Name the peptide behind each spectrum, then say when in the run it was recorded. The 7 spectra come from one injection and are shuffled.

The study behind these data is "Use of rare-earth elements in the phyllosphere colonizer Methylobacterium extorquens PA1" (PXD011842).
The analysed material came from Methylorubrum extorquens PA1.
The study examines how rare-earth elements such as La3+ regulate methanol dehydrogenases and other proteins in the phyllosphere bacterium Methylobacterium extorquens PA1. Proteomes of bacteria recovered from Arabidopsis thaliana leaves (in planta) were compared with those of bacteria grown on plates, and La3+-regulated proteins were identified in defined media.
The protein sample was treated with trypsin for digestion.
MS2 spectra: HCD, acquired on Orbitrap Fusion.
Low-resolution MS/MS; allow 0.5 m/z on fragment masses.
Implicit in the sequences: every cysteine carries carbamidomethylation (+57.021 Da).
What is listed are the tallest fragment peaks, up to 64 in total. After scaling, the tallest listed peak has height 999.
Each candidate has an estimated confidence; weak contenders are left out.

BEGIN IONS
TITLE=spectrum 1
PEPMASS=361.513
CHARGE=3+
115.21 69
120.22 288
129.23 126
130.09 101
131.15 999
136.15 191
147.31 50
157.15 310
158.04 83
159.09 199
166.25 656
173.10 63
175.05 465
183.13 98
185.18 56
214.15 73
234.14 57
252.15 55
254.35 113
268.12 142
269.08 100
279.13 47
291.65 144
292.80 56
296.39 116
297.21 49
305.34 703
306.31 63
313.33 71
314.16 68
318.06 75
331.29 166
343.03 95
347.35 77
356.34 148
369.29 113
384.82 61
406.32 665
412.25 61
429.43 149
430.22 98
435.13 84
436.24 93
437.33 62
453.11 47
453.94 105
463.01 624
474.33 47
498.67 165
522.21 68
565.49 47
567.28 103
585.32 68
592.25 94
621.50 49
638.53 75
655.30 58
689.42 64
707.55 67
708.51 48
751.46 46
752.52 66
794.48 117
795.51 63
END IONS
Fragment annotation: 131.15: a2 | 305.34: y4^2+ | 406.32: y6^2+ | 166.25: y2^2+ | 463.01: y7^2+ | 175.05: y1 | 157.15: y1-H2O | 159.09: b2 | 136.15: imm(Y) | 331.29: y2 | 498.67: y8^2+ | 296.39: y4-H2O^2+ | 592.25: y4-NH3 | 474.33: b5
What it could be: {"SAISDYDRR": "99%"}
tR = 17.3 min

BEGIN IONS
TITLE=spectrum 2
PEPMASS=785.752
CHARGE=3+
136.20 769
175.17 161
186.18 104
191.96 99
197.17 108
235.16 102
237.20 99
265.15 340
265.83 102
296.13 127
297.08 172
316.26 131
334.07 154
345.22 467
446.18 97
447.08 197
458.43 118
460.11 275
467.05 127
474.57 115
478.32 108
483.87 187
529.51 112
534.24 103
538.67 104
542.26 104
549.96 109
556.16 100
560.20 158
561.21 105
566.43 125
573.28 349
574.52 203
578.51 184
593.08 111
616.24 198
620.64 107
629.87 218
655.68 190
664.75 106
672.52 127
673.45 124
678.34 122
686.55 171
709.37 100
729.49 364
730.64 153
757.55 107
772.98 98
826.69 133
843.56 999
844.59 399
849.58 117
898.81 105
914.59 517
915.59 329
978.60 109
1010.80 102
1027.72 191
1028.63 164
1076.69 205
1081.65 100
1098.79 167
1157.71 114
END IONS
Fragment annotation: 843.56: y8 | 136.20: imm(Y) | 914.59: y9 | 345.22: y3 | 844.59: y8 M+1 | 729.49: y7 | 573.28: y5 | 265.15: b2 | 915.59: y9 M+1 | 460.11: y4 | 1076.69: b10-H2O | 1027.72: y10 | 578.51: b5 | 1098.79: y11 | 175.17: y1 | 730.64: y7 M+1 | 672.52: y6 | 549.96: y11^2+ | 664.75: b12^2+ | 709.37: b6 | 237.20: a2
What it could be: {"YTSILMGTVQYAIANGVLDAVR": "99%"}
tR = 107.3 min

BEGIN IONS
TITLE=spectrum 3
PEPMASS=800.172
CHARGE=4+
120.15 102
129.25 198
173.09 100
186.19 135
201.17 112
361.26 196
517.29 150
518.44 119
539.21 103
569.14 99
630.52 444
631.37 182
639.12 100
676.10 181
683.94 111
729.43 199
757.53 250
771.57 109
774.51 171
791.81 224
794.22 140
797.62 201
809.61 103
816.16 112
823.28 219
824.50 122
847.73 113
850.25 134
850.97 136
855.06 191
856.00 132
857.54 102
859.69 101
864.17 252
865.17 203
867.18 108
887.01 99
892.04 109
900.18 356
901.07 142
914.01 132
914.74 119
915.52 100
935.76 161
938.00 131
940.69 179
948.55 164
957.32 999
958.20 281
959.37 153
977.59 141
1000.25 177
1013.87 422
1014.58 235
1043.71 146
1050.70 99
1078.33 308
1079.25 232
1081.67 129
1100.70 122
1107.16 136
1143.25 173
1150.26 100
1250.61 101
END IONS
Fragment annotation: 957.32: b17^2+ | 630.52: y6 | 1013.87: b18^2+ | 900.18: b16^2+ | 1078.33: b19^2+ | 729.43: y7 | 631.37: y6 M+1 | 517.29: y5 | 1043.71: y10 | 201.17: b2 | 771.57: y21^3+ | 857.54: y8 | 173.09: a2 or y3^2+
What it could be: {"TVLEESRAEQRSELVANLEEGQVIDGVVK": "99%"}
tR = 67.9 min

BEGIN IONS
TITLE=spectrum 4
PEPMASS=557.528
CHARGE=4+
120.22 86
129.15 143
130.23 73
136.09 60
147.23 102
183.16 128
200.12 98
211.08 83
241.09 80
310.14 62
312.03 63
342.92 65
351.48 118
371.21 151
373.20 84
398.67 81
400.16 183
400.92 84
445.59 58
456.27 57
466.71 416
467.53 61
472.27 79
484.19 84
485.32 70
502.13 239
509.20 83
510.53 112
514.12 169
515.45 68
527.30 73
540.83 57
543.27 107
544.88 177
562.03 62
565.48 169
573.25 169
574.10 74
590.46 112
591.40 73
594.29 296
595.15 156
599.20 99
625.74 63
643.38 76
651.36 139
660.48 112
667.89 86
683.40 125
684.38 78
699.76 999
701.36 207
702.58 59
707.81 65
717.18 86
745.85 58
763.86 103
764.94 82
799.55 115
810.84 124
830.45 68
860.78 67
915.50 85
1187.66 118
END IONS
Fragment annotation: 699.76: y11^2+ | 466.71: y11^3+ | 594.29: y9^2+ | 502.13: b4 | 701.36: b6 | 400.16: y6^2+ | 573.25: b5 | 129.15: y1-H2O | 683.40: b6-H2O | 351.48: b6^2+ | 1187.66: y9 | 799.55: y6 | 763.86: y12^2+ | 147.23: y1 | 120.22: imm(F) | 373.20: b3 | 484.19: b4-H2O | 574.10: b5 M+1 | 830.45: b7 | 310.14: y2 | 136.09: imm(Y)
What it could be: {"KMLEAQEPLCLDFRDAYK": "99%"}
tR = 61.5 min

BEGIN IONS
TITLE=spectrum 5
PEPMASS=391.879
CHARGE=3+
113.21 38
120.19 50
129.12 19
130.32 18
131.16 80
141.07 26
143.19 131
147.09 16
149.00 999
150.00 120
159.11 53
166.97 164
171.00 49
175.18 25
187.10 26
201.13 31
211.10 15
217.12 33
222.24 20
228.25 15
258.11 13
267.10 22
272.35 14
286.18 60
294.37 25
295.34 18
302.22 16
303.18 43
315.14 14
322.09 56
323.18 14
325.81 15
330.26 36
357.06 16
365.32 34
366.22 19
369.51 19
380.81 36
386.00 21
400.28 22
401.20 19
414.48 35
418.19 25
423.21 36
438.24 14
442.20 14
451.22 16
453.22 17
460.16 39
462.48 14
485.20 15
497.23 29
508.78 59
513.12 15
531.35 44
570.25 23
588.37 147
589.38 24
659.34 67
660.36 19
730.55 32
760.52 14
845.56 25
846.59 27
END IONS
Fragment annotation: 588.37: y5 | 131.16: a2 | 659.34: y6 | 286.18: y2-NH3 | 159.11: b2 | 531.35: y4 | 303.18: y2 | 423.21: y8^2+ | 330.26: y6^2+ | 730.55: y7 | 497.23: b6-H2O | 141.07: b2-H2O | 845.56: y8 | 418.19: y3 | 589.38: y5 M+1 | 400.28: y3-H2O | 660.36: y6 M+1
What it could be: {"GTGLDAAGLDRK": "99%"}
tR = 26.8 min

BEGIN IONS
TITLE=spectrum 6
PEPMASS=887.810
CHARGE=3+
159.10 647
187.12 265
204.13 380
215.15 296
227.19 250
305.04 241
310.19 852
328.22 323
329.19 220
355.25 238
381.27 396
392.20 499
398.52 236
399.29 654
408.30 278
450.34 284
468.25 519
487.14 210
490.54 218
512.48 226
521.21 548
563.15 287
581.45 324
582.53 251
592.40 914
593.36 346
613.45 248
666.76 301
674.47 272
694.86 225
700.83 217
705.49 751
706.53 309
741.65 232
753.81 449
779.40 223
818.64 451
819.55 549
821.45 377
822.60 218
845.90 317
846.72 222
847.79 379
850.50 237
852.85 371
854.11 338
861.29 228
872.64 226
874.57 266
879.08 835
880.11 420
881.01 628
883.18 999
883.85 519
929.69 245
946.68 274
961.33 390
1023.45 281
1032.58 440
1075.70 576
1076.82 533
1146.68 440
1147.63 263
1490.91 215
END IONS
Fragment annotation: 592.40: y6 | 705.49: y7 | 159.10: imm(W) | 1075.70: y10 | 819.55: y15^2+ | 521.21: y5 | 392.20: y4 | 818.64: y8 | 1146.68: y11 | 204.13: y2 | 593.36: y6 M+1 | 581.45: b6-H2O | 328.22: b3 | 706.53: y7 M+1 | 215.15: b2 | 946.68: y9 | 187.12: y2-NH3 or a2 | 1147.63: y11 M+1 | 929.69: y9-NH3 | 305.04: y3 | 861.29: y16-H2O^2+ | 512.48: b5 | 1490.91: y14
What it could be: {"ITIIASPGIGTFGTWAEQLIAESTGK": "98%"}
tR = 109.4 min

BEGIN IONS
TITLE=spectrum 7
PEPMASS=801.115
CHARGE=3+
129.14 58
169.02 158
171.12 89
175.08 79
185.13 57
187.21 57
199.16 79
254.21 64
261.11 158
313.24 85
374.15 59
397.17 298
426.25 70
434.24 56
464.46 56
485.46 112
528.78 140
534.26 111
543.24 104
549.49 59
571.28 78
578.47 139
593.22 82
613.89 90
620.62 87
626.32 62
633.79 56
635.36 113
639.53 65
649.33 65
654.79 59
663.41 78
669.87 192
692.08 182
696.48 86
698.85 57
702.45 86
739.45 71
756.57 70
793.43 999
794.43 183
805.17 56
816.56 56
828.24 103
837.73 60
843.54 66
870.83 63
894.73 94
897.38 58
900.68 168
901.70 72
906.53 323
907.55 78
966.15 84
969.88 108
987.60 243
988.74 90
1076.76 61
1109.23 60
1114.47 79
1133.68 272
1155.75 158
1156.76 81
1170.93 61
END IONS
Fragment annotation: 793.43: y7 | 906.53: y8 | 397.17: y7^2+ | 1133.68: y11 | 987.60: b9 | 794.43: y7 M+1 | 692.08: b14^2+ | 900.68: b8 | 1155.75: b11 | 578.47: b11^2+ | 635.36: b12^2+ | 988.74: b9 M+1 | 702.45: b6 | 696.48: y6 | 1156.76: b11 M+1 | 175.08: y1 | 663.41: b13^2+ | 907.55: y8 M+1 | 571.28: b5-H2O | 901.70: b8 M+1 | 739.45: b15-H2O^2+ | 1076.76: y10 | 187.21: b2-H2O | 805.17: b16^2+
What it could be: {"FGRIDIVVSPAIGGIIPGYETAR": "99%"}
tR = 88.5 min